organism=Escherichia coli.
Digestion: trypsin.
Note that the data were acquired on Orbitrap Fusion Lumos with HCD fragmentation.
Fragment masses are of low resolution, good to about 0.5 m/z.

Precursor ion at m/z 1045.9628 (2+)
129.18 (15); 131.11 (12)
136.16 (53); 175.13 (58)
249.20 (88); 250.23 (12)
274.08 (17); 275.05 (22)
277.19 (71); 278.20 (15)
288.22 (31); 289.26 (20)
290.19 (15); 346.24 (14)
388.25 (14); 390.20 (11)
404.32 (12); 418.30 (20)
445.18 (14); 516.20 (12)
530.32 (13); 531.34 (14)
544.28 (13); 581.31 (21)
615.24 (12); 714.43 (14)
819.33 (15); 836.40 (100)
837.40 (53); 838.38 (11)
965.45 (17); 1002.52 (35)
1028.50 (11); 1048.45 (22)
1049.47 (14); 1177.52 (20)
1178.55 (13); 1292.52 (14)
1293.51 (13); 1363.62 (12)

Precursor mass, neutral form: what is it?
Neutral mass: 2089.911 Da; formula: (m/z − 1.00728) × 2.

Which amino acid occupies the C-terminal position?
Arginine (R)

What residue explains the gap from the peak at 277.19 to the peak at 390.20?
The spacing comes out at 113.01. That corresponds to leucine or isoleucine (L/I), residue mass 113.08.

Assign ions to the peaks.
ion	m/z
y1	175.13
a2	249.20
b2	277.19
y2	290.19
b3	390.20
y3	418.30
y4	581.31
y12^2	714.43
y7-NH3	819.33
y7	836.40
y7 iso1	837.40
y8	965.45

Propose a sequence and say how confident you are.
YLLC(+57.02)NADEM(+15.99)EPGTYKDR
Confidence in the match: 99%
Close rivals: none